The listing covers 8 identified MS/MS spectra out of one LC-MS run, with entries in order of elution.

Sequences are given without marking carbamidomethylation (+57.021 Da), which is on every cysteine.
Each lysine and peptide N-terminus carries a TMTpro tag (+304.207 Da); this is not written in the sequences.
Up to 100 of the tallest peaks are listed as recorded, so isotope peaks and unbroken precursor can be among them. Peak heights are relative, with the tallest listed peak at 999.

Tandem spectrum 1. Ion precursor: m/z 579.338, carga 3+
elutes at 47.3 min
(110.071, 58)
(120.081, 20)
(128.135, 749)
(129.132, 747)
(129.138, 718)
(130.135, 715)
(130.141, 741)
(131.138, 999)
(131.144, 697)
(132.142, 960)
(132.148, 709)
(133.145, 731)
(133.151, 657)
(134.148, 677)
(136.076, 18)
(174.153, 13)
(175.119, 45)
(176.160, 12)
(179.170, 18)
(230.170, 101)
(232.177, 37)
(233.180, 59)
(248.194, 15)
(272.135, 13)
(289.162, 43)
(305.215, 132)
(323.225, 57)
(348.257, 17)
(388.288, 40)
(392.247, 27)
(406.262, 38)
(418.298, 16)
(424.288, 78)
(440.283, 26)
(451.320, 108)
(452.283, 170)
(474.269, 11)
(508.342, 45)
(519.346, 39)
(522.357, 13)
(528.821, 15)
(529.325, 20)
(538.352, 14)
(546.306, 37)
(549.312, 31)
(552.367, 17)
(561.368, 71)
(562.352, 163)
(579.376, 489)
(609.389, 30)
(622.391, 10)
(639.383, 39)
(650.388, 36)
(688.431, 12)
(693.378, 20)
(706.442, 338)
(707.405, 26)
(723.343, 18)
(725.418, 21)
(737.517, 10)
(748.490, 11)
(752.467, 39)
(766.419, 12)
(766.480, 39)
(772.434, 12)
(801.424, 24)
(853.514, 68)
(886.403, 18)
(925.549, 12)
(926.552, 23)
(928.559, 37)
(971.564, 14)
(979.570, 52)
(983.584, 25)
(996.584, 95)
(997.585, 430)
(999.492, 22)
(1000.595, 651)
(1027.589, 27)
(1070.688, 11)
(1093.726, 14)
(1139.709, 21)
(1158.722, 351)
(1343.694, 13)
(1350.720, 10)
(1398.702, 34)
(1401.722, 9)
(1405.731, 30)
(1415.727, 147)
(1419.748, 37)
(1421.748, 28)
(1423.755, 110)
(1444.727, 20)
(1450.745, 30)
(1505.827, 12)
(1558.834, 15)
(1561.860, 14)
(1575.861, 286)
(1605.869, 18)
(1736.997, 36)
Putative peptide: KLYGFTENR
Confidence: probable, 90%
Matched peaks: 175.119 y1, 289.162 y2, 723.343 y6, 886.403 y7, 999.492 y8, 737.517 b1, 1070.688 b4, 272.135 y2-NH3, 120.081 imm(F), 136.076 imm(Y), 305.215 intact tag, 128.135 reporter ion, 129.132 reporter ion, 129.138 reporter ion, 130.135 reporter ion, 130.141 reporter ion, 131.138 reporter ion, 131.144 reporter ion, 132.142 reporter ion, 132.148 reporter ion, 133.145 reporter ion, 133.151 reporter ion, 134.148 reporter ion

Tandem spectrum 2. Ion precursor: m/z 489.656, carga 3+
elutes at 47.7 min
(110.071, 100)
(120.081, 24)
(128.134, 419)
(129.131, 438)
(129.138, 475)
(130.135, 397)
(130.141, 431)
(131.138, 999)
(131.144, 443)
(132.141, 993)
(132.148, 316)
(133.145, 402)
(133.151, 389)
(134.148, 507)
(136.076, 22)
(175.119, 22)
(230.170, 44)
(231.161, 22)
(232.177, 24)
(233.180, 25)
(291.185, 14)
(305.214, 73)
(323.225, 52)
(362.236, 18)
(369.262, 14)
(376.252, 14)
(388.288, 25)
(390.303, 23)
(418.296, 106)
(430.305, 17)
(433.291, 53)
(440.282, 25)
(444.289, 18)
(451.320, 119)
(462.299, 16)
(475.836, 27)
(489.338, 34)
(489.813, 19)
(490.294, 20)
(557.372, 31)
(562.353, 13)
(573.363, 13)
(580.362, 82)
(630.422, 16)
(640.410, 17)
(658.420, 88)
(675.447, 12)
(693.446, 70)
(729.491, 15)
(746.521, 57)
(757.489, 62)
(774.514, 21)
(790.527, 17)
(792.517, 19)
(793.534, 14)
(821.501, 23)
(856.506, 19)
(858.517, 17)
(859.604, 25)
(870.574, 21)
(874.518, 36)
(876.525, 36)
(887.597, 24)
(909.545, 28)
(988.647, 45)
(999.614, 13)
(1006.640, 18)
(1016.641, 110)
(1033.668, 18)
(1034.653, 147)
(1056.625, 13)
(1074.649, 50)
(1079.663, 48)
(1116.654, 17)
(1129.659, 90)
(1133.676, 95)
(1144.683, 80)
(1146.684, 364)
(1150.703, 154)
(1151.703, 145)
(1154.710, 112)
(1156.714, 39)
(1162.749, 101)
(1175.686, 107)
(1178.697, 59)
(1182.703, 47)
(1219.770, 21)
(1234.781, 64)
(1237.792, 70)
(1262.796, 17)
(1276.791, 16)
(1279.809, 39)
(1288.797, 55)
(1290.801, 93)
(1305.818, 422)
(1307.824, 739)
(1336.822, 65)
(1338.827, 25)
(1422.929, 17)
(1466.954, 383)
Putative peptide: RLTVLEK
Confidence: probable, 90%
Matched peaks: 451.320 y1, 580.362 y2, 693.446 y3, 792.517 y4, 1006.640 y6, 231.161 b1++, 675.447 b3, 774.514 b4, 887.597 b5, 1016.641 b6, 562.353 y2-H2O, 557.372 b2-NH3, 658.420 b3-NH3, 757.489 b4-NH3, 870.574 b5-NH3, 999.614 b6-NH3, 746.521 a4, 859.604 a5, 988.647 a6, 1466.954 prec, 305.214 intact tag, 128.134 reporter ion, 129.131 reporter ion, 129.138 reporter ion, 130.135 reporter ion, 130.141 reporter ion, 131.138 reporter ion, 131.144 reporter ion, 132.141 reporter ion, 132.148 reporter ion, 133.145 reporter ion, 133.151 reporter ion, 134.148 reporter ion

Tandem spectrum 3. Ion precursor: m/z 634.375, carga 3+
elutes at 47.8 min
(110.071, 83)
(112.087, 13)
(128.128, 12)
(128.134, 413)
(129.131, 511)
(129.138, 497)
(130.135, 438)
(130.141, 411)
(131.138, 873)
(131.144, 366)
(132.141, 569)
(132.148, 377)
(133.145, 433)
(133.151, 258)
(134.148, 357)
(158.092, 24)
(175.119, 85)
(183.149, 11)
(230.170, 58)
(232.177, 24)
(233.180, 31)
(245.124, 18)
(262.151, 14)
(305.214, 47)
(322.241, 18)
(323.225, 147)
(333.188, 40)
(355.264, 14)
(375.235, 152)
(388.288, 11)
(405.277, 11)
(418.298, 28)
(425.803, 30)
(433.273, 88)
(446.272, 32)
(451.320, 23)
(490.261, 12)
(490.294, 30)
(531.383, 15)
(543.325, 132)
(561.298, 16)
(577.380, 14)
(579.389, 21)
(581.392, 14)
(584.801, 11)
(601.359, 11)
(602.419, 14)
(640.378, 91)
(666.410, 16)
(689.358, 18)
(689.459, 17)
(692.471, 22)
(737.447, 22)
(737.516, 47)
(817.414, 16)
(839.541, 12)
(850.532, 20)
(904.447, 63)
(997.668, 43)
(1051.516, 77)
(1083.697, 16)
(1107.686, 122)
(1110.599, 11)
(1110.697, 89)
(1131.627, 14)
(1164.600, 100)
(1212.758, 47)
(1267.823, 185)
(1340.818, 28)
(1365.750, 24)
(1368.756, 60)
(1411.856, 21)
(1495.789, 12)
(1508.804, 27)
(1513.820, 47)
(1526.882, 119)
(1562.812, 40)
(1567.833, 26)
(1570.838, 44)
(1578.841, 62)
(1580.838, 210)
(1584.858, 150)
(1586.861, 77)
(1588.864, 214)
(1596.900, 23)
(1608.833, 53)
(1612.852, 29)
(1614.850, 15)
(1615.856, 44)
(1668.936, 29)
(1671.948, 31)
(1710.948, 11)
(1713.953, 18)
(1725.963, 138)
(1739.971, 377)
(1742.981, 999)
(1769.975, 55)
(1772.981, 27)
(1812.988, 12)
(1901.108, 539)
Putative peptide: KIFSQQADLSR
Confidence: confident, 99%
Matched peaks: 175.119 y1, 262.151 y2, 375.235 y3, 490.261 y4, 561.298 y5, 689.358 y6, 817.414 y7, 904.447 y8, 1051.516 y9, 1164.600 y10, 737.516 b1, 425.803 b2++, 997.668 b3, 1212.758 b5, 1340.818 b6, 1411.856 b7, 1526.882 b8, 158.092 y1-NH3, 245.124 y2-NH3, 1901.108 prec, 112.087 imm(R-NH3), 305.214 intact tag, 128.128 reporter ion, 128.134 reporter ion, 129.131 reporter ion, 129.138 reporter ion, 130.135 reporter ion, 130.141 reporter ion, 131.138 reporter ion, 131.144 reporter ion, 132.141 reporter ion, 132.148 reporter ion, 133.145 reporter ion, 133.151 reporter ion, 134.148 reporter ion

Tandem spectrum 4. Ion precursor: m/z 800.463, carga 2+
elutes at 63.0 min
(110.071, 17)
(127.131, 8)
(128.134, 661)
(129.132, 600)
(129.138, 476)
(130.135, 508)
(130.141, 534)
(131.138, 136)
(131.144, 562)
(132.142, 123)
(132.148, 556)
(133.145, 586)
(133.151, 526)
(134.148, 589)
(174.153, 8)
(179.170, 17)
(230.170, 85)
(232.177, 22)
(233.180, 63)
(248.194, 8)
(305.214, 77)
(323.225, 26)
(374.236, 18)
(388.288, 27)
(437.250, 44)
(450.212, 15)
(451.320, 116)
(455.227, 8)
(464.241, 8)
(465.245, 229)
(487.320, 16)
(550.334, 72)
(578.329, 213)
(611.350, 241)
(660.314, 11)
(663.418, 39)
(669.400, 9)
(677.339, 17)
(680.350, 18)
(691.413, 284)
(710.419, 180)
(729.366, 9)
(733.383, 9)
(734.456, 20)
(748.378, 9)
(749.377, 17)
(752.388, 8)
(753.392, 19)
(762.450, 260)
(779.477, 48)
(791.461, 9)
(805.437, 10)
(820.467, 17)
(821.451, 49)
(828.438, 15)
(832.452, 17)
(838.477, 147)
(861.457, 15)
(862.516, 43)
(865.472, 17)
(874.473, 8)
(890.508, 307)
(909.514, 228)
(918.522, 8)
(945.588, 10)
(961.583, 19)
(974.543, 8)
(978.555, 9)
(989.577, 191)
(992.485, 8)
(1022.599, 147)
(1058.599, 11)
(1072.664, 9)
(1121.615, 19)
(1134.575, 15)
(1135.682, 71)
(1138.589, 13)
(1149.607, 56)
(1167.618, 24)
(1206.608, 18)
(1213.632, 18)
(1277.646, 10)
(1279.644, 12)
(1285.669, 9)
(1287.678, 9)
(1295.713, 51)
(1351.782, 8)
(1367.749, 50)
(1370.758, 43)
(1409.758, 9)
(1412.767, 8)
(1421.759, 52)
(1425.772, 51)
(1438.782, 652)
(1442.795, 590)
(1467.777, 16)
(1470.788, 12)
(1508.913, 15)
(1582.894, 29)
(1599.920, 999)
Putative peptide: CILAQVCK
Confidence: confident, 99%
Matched peaks: 451.320 y1, 611.350 y2, 710.419 y3, 838.477 y4, 909.514 y5, 1022.599 y6, 1135.682 y7, 465.245 b1, 578.329 b2, 691.413 b3, 762.450 b4, 890.508 b5, 989.577 b6, 1149.607 b7, 820.467 y4-H2O, 821.451 y4-NH3, 437.250 a1, 550.334 a2, 663.418 a3, 734.456 a4, 862.516 a5, 961.583 a6, 1121.615 a7, 791.461 prec-H2O++, 1599.920 prec, 305.214 intact tag, 127.131 reporter ion, 128.134 reporter ion, 129.132 reporter ion, 129.138 reporter ion, 130.135 reporter ion, 130.141 reporter ion, 131.138 reporter ion, 131.144 reporter ion, 132.142 reporter ion, 132.148 reporter ion, 133.145 reporter ion, 133.151 reporter ion, 134.148 reporter ion

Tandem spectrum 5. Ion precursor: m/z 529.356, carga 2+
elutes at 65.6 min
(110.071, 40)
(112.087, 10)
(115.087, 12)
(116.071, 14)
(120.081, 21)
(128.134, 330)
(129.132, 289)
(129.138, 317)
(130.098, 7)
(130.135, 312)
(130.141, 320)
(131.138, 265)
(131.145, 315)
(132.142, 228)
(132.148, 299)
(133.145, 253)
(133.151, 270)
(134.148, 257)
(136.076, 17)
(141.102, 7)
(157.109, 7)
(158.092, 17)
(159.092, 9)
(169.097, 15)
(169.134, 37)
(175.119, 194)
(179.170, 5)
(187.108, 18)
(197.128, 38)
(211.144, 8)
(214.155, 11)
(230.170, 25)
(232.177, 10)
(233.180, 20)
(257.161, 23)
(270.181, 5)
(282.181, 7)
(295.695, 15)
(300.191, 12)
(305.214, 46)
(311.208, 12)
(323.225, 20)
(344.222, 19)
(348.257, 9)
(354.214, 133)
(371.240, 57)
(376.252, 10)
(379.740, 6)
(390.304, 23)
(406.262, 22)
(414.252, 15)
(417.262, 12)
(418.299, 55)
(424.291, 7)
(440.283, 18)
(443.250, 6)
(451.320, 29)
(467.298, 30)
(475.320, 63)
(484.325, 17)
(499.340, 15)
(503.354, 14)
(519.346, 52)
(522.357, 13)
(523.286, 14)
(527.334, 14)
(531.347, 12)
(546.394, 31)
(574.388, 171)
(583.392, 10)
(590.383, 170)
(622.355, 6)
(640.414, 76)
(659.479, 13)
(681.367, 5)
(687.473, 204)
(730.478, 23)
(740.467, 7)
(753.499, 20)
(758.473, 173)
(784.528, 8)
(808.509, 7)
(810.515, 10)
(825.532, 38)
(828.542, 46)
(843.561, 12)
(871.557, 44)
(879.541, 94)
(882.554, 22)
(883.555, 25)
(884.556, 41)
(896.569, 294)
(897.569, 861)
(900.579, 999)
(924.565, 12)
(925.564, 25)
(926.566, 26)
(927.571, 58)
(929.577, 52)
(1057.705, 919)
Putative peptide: LGVLPVR
Confidence: confident, 98%
Matched peaks: 175.119 y1, 371.240 y3, 484.325 y4, 583.392 y5, 640.414 y6, 418.299 b1, 475.320 b2, 574.388 b3, 687.473 b4, 784.528 b5, 157.109 y1-H2O, 158.092 y1-NH3, 257.161 y2-NH3, 354.214 y3-NH3, 467.298 y4-NH3, 390.304 a1, 546.394 a3, 659.479 a4, 1057.705 prec, 112.087 imm(R-NH3), 305.214 intact tag, 128.134 reporter ion, 129.132 reporter ion, 129.138 reporter ion, 130.135 reporter ion, 130.141 reporter ion, 131.138 reporter ion, 131.145 reporter ion, 132.142 reporter ion, 132.148 reporter ion, 133.145 reporter ion, 133.151 reporter ion, 134.148 reporter ion

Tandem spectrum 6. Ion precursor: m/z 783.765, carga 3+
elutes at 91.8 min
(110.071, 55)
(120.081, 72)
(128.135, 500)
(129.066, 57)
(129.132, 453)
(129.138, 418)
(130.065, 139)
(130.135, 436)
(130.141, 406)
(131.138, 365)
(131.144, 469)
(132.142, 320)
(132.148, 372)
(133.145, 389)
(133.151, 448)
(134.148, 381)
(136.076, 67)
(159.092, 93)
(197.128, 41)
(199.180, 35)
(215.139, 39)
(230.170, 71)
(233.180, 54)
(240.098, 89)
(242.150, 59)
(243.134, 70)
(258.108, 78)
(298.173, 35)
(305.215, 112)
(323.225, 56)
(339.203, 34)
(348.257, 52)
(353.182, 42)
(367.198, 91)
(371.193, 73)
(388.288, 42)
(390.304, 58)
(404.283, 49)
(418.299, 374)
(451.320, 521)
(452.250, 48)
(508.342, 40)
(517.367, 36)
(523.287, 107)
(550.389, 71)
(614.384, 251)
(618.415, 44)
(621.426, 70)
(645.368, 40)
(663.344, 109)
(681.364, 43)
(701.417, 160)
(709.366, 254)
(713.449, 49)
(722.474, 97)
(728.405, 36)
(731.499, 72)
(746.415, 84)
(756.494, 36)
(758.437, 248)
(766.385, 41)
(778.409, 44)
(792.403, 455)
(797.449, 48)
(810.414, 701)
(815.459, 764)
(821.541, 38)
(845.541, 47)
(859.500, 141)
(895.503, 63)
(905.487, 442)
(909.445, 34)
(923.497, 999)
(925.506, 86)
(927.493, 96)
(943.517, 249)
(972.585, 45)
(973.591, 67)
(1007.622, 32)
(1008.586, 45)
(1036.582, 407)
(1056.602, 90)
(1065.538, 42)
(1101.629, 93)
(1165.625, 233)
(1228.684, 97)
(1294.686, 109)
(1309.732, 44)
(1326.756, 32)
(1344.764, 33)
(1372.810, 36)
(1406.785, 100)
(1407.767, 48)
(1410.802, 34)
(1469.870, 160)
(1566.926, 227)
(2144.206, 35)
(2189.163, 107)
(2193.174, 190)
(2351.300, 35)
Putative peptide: M(+15.99)AWTLIEQLQGGSYK
Confidence: confident, 99%
Matched peaks: 451.320 y1, 614.384 y2, 701.417 y3, 758.437 y4, 815.459 y5, 943.517 y6, 1056.602 y7, 452.250 b1, 523.287 b2, 709.366 b3, 810.414 b4, 923.497 b5, 1036.582 b6, 1165.625 b7, 797.449 y5-H2O, 925.506 y6-H2O, 645.368 b3-CH4SO, 746.415 b4-CH4SO, 792.403 b4-H2O, 859.500 b5-CH4SO, 905.487 b5-H2O, 972.585 b6-CH4SO, 1101.629 b7-CH4SO, 895.503 a5, 1008.586 a6, 197.128 TL-H2O internal, 215.139 TL internal, 240.098 EQ-H2O internal, 242.150 QL internal, 243.134 IE internal, 258.108 EQ internal, 353.182 IEQ-H2O internal, 371.193 IEQ internal, 136.076 imm(Y), 159.092 imm(W), 305.215 intact tag, 128.135 reporter ion, 129.132 reporter ion, 129.138 reporter ion, 130.135 reporter ion, 130.141 reporter ion, 131.138 reporter ion, 131.144 reporter ion, 132.142 reporter ion, 132.148 reporter ion, 133.145 reporter ion, 133.151 reporter ion, 134.148 reporter ion

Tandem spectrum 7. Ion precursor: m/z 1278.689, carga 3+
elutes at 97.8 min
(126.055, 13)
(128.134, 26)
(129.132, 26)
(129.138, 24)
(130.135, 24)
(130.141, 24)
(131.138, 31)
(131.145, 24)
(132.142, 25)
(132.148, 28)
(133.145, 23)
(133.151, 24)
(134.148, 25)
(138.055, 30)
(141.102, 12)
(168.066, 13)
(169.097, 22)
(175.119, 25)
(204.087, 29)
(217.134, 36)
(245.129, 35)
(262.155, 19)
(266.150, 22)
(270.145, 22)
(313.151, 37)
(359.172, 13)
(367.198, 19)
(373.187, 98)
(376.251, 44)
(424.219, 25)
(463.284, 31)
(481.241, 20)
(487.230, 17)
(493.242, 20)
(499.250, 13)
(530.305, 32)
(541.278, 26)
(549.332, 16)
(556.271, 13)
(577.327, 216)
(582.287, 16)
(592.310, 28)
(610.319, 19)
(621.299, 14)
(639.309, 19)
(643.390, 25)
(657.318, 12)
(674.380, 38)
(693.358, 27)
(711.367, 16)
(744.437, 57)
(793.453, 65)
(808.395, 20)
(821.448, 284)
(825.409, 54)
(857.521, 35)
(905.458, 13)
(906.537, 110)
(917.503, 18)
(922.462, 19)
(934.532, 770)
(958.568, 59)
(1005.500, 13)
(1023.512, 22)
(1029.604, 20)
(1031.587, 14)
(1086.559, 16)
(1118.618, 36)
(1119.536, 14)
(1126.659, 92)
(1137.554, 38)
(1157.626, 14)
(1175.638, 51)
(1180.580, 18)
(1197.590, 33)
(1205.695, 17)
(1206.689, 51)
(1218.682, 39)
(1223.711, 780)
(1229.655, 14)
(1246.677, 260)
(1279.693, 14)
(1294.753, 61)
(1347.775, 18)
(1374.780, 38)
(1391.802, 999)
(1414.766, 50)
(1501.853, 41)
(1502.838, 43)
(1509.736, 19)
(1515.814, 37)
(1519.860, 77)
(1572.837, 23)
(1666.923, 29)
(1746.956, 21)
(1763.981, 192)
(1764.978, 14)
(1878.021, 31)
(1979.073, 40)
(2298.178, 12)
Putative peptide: ASNPFLPSGAPATGPSVTNPFQPAPPATLTLNQLR
Confidence: confident, 99%
Matched peaks: 175.119 y1, 530.305 y4, 643.390 y5, 744.437 y6, 857.521 y7, 958.568 y8, 1029.604 y9, 1126.659 y10, 1223.711 y11, 1294.753 y12, 1391.802 y13, 1519.860 y14, 1666.923 y15, 1763.981 y16, 1878.021 y17, 1979.073 y18, 376.251 b1, 463.284 b2, 577.327 b3, 674.380 b4, 821.448 b5, 934.532 b6, 1031.587 b7, 1118.618 b8, 1175.638 b9, 1246.677 b10, 1414.766 b12, 1515.814 b13, 1572.837 b14, 1205.695 y11-H2O, 1206.689 y11-NH3, 1374.780 y13-NH3, 1501.853 y14-H2O, 1502.838 y14-NH3, 1746.956 y16-NH3, 917.503 b6-NH3, 1157.626 b9-H2O, 1229.655 b10-NH3, 2298.178 b21-NH3, 549.332 a3, 793.453 a5, 906.537 a6, 1218.682 a10, 141.102 AP-CO internal, 169.097 AP internal, 217.134 PF-CO internal, 245.129 PF internal, 266.150 PAP internal, 270.145 PAT internal, 313.151 TNP internal, 359.172 NPF internal, 367.198 PPAT internal, 373.187 PFQ internal, 424.219 PATGP internal, 481.241 PSGAPA internal, 487.230 NPFQ internal, 499.250 PSVTN internal, 541.278 PFQPA internal, 128.134 reporter ion, 129.132 reporter ion, 129.138 reporter ion, 130.135 reporter ion, 130.141 reporter ion, 131.138 reporter ion, 131.145 reporter ion, 132.142 reporter ion, 132.148 reporter ion, 133.145 reporter ion, 133.151 reporter ion, 134.148 reporter ion, 1764.978 y16 isotope

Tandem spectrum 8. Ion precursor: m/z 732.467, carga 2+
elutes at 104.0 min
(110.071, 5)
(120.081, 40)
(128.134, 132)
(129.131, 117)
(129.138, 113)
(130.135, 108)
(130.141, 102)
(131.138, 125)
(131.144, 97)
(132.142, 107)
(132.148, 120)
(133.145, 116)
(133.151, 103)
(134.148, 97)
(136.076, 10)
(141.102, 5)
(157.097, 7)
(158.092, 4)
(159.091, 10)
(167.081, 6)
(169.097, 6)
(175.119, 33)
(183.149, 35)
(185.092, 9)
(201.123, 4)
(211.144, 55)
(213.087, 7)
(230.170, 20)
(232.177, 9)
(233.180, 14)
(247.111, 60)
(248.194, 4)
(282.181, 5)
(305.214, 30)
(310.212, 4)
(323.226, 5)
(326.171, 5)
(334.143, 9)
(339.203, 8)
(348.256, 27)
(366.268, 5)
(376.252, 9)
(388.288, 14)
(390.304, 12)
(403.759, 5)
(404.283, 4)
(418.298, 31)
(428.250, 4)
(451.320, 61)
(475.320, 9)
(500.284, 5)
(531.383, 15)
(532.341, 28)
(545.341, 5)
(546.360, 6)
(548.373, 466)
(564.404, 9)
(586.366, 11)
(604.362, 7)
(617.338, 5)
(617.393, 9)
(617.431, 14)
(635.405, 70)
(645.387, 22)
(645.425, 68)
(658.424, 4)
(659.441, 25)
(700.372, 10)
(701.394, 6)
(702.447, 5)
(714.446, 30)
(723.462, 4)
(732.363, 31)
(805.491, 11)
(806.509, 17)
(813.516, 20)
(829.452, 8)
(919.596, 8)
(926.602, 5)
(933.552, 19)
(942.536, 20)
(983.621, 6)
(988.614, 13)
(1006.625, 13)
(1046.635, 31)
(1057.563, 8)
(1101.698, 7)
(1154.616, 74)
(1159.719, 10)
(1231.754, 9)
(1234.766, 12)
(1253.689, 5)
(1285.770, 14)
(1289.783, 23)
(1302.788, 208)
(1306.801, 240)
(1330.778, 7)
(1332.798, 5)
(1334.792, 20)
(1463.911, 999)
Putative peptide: LLQFLSIVAR
Confidence: probable, 90%
Matched peaks: 175.119 y1, 545.341 y5, 658.424 y6, 805.491 y7, 933.552 y8, 1046.635 y9, 418.298 b1, 531.383 b2, 659.441 b3, 806.509 b4, 919.596 b5, 1006.625 b6, 158.092 y1-NH3, 988.614 b6-H2O, 1101.698 b7-H2O, 390.304 a1, 723.462 prec-H2O++, 120.081 imm(F), 305.214 intact tag, 128.134 reporter ion, 129.131 reporter ion, 129.138 reporter ion, 130.135 reporter ion, 130.141 reporter ion, 131.138 reporter ion, 131.144 reporter ion, 132.142 reporter ion, 132.148 reporter ion, 133.145 reporter ion, 133.151 reporter ion, 134.148 reporter ion

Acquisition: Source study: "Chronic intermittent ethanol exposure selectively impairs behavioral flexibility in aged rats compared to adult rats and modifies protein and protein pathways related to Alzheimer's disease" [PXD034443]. Origin (species): Rattus norvegicus. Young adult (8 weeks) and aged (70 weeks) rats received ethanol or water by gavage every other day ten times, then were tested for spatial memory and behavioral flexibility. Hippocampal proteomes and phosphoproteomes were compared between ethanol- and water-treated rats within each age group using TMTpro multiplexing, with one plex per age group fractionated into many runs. Experimental condition: material: hippocampus; time: aged (70 weeks old at start); tmt mix: ethanol gavage and water gavage rats; fraction: 5. The protein sample was treated with trypsin for digestion. The experiment used Q Exactive HF as its mass spectrometer.